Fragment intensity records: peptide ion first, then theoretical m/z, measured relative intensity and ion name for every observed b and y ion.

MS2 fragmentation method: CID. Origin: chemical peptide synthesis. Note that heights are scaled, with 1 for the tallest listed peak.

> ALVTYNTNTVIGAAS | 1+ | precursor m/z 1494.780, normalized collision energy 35
517.298 0.011 y6
548.308 0.014 b5
618.346 0.008 y7
662.351 0.023 b6
732.389 0.031 y8
763.398 0.044 b7
833.436 0.041 y9
877.441 0.064 b8
947.479 0.071 y10
978.489 0.216 b9
1077.557 0.427 b10
1110.543 0.066 y11
1190.642 0.709 b11
1211.590 0.130 y12
1247.663 0.176 b12
1310.659 0.036 y13
1318.700 0.826 b13
1389.737 1.000 b14
1423.743 0.009 y14

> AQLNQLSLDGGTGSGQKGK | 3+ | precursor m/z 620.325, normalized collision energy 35
200.103 0.057 b2
204.134 0.001 y2
259.158 0.001 y5++
302.674 0.001 y6++
313.187 0.023 b3
331.185 0.002 y7++
332.229 0.001 y3
381.709 0.002 y8++
410.220 0.004 y9++
427.230 0.005 b4
438.730 0.016 y10++
460.288 0.001 y4
496.244 0.010 y11++
517.309 0.002 y5
552.786 0.011 y12++
555.289 0.008 b5
596.302 0.037 y13++
652.844 0.046 y14++
661.363 0.005 y7
668.373 0.006 b6
716.873 0.030 y15++
755.405 0.002 b7
762.410 0.001 y8
773.895 0.314 y16++
819.432 0.001 y9
828.421 0.001 b17++
830.437 1.000 y17++
856.932 0.002 b18++
868.489 0.002 b8
876.453 0.012 y10
894.466 0.002 y18++
983.516 0.003 b9
991.480 0.002 y11
1040.537 0.001 b10
1097.559 0.001 b11
1104.564 0.001 y12
1191.596 0.001 y13
1342.660 0.001 b14

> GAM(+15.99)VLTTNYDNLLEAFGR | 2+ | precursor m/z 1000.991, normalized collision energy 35
375.170 0.116 b4
379.209 0.431 y3
450.246 0.694 y4
488.254 0.359 b5
579.289 0.885 y5
589.301 0.284 b6
599.299 0.030 y10++
656.320 0.071 y11++
690.349 0.138 b7
692.373 0.734 y6
757.368 0.054 y13++
804.392 0.146 b8
805.457 0.296 y7
813.910 0.105 y14++
863.444 0.124 y15++
919.500 0.391 y8
936.962 0.256 y16++
967.455 0.345 b9
972.480 0.538 y17++
1034.526 0.747 y9
1082.482 0.121 b10
1196.525 0.119 b11
1197.590 0.903 y10
1309.609 0.327 b12
1311.633 0.894 y11
1412.680 0.769 y12
1422.693 0.361 b13
1513.728 1.000 y13
1551.736 0.440 b14
1622.773 0.199 b15
1626.812 0.233 y14
1725.881 0.094 y15
1769.841 0.440 b16
1826.863 0.068 b17
1872.916 0.015 y16

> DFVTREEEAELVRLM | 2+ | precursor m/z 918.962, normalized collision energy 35
263.103 0.006 b2
263.142 0.006 y2
362.171 0.006 b3
416.241 0.002 y7++
419.243 0.028 y3
439.206 0.005 b7++
463.219 0.006 b4
503.727 0.006 b8++
518.312 0.028 y4
539.246 0.008 b9++
545.284 0.002 y9++
603.767 0.022 b10++
609.805 0.009 y10++
619.320 0.027 b5
631.396 0.136 y5
660.309 0.014 b11++
687.856 0.016 y11++
709.844 0.016 b12++
738.380 0.031 y12++
748.362 0.047 b6
760.439 0.055 y6
787.894 0.278 b13++
787.914 0.278 y13++
831.476 0.197 y7
844.436 0.200 b14++
861.448 1.000 y14++
877.405 0.094 b7
960.518 0.118 y8
1006.448 0.134 b8
1077.485 0.033 b9
1089.561 0.075 y9
1206.527 0.164 b10
1218.604 0.089 y10
1319.611 0.056 b11
1374.705 0.006 y11
1418.680 0.047 b12
1475.752 0.002 y12
1574.781 0.004 b13
1574.821 0.004 y13
1687.865 0.001 b14

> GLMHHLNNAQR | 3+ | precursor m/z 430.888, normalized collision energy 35
152.092 0.003 y2++
171.113 0.110 b2
175.119 0.070 y1
220.110 0.002 b4++
244.632 0.019 y4++
288.639 0.021 b5++
302.153 0.043 b3
303.178 0.125 y2
345.181 0.139 b6++
358.196 0.094 y6++
374.215 0.681 y3
402.203 0.335 b7++
426.725 0.002 y7++
439.212 0.019 b4
459.224 0.151 b8++
488.258 0.300 y4
495.255 0.696 y8++
558.772 0.050 b10++
560.775 1.000 y9++
576.271 0.147 b5
602.300 0.291 y5
617.317 0.021 y10++
689.355 0.027 b6
715.385 0.115 y6
803.398 0.007 b7
852.443 0.148 y7
917.441 0.001 b8
988.478 0.002 b9
989.502 0.003 y8

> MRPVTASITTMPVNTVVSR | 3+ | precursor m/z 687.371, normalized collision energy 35
262.151 0.015 y2
281.171 0.002 y5++
288.149 0.003 b2
338.193 0.002 y6++
361.219 0.032 y3
372.197 0.021 b7++
385.202 0.012 b3
428.739 0.040 b8++
436.253 0.118 y8++
460.288 0.033 y4
479.263 0.034 b9++
484.270 0.011 b4
501.774 0.088 y9++
529.787 0.117 b10++
552.298 0.044 y10++
561.336 0.027 y5
585.318 0.024 b5
595.307 0.471 b11++
602.821 0.063 y11++
643.833 0.032 b12++
656.355 0.032 b6
675.378 0.441 y6
702.879 0.023 y13++
738.398 0.002 y14++
743.387 0.022 b7
750.389 0.007 b14++
774.447 0.017 y7
788.922 0.015 y15++
800.913 0.036 b15++
838.456 0.007 y16++
850.447 0.038 b16++
856.471 0.040 b8
871.500 1.000 y8
886.982 0.013 y17++
899.981 0.100 b17++
943.497 0.028 b18++
957.519 0.040 b9
965.033 0.015 y18++
1002.540 0.126 y9
1058.566 0.048 b10
1103.588 0.030 y10
1189.607 0.070 b11
1204.635 0.018 y11
1286.660 0.001 b12

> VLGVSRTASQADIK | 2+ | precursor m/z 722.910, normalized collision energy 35
213.160 0.008 b2
260.197 0.197 y2
270.181 0.015 b3
357.219 0.003 b7++
369.250 0.010 b4
375.224 0.042 y3
417.222 0.004 y8++
436.253 0.004 b9++
446.261 0.022 y4
456.282 0.009 b5
500.283 0.008 b10++
535.801 0.024 b11++
538.788 0.008 y10++
574.320 0.013 y5
588.323 0.010 y11++
593.315 0.098 b12++
612.383 0.029 b6
616.833 0.091 y12++
649.857 0.017 b13++
661.352 0.045 y6
673.375 0.042 y13++
713.430 0.251 b7
732.389 0.011 y7
784.468 0.076 b8
833.436 0.030 y8
871.500 0.040 b9
989.537 0.008 y9
999.558 0.072 b10
1070.595 0.063 b11
1076.569 0.029 y10
1175.638 0.002 y11
1185.622 1.000 b12
1232.659 0.033 y12
1298.706 0.191 b13

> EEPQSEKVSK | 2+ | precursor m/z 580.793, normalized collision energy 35
234.145 0.039 y2
259.092 0.040 b2
333.213 0.047 y3
339.195 0.017 y6++
356.145 0.011 b3
403.224 0.011 y7++
414.690 0.011 b7++
451.751 1.000 y8++
461.308 0.047 y4
464.225 0.007 b8++
484.204 0.009 b4
507.741 0.055 b9++
516.272 0.114 y9++
677.383 0.093 y6
700.278 0.029 b6
805.441 0.062 y7
828.373 0.015 b7
902.494 0.176 y8
927.442 0.023 b8
1014.474 0.033 b9

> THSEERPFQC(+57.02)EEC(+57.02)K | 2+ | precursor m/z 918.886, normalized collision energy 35
307.143 0.318 y2
326.146 0.054 b3
419.196 0.127 b7++
436.186 0.130 y3
455.188 0.156 b4
500.697 0.007 y7++
549.223 0.012 y8++
565.229 0.106 y4
584.231 0.217 b5
636.775 0.018 b10++
701.296 0.101 b11++
725.259 0.340 y5
740.332 0.629 b6
756.316 0.079 y11++
765.818 0.403 b12++
799.832 1.000 y12++
837.385 0.291 b7
845.833 0.771 b13++
853.318 0.111 y6
868.362 0.265 y13++
984.453 0.286 b8
1000.386 0.043 y7
1097.439 0.606 y8
1112.512 0.484 b9
1253.540 0.364 y9
1272.543 0.109 b10
1382.583 0.302 y10
1401.585 0.432 b11
1511.625 0.118 y11
1530.628 0.762 b12
1598.657 0.259 y12
1690.658 0.007 b13

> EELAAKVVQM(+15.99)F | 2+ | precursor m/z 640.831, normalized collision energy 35
259.092 0.173 b2
313.122 0.560 y2
371.211 0.001 b7++
372.177 0.071 b3
384.210 0.013 y6++
441.180 0.707 y3
443.214 0.090 b4
455.247 0.053 y8++
484.774 0.021 b9++
511.789 0.120 y9++
514.251 0.215 b5
540.249 0.281 y4
558.292 1.000 b10++
576.310 0.008 y10++
639.317 0.001 y5
741.414 0.177 b7
767.412 0.504 y6
838.449 0.484 y7
840.483 0.701 b8
909.486 0.325 y8
968.541 0.532 b9
1022.570 0.180 y9
1115.577 0.036 b10
1151.613 0.001 y10

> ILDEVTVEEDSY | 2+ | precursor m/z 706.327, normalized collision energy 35
227.175 0.038 b2
269.113 0.274 y2
342.202 0.082 b3
384.140 0.063 y3
471.245 0.089 b4
513.183 0.216 y4
570.313 0.379 b5
642.225 1.000 y5
671.361 0.275 b6
741.294 0.184 y6
770.429 0.675 b7
842.341 0.416 y7
899.472 0.164 b8
941.410 0.134 y8
1028.515 0.110 b9
1070.452 0.062 y9
1143.542 0.027 b10
1185.479 0.010 y10
1230.574 0.171 b11
1298.563 0.008 y11

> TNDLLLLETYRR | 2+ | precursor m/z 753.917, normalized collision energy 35
216.098 0.006 b2
331.125 0.088 b3
331.220 0.088 y2
444.209 0.041 b4
475.775 0.036 y7++
494.283 0.025 y3
532.317 0.034 y8++
557.293 0.050 b5
588.859 1.000 y9++
595.331 0.125 y4
646.372 0.091 y10++
666.862 0.004 b11++
670.377 0.043 b6
703.394 0.031 y11++
724.374 0.052 y5
783.461 0.012 b7
837.458 0.049 y6
912.504 0.014 b8
950.542 0.044 y7
1013.551 0.002 b9
1063.626 0.019 y8
1176.615 0.002 b10
1176.710 0.002 y9
1291.737 0.002 y10
1332.716 0.104 b11

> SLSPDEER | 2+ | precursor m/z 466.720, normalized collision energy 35
175.119 0.007 y1
201.123 0.344 b2
274.619 0.001 y4++
288.155 0.262 b3
304.162 0.021 y2
323.146 0.057 y5++
366.662 0.478 y6++
385.208 0.002 b4
423.204 0.009 y7++
433.204 0.007 y3
500.235 0.004 b5
548.231 0.015 y4
629.278 0.010 b6
645.284 0.539 y5
732.316 1.000 y6
758.320 0.005 b7
845.400 0.001 y7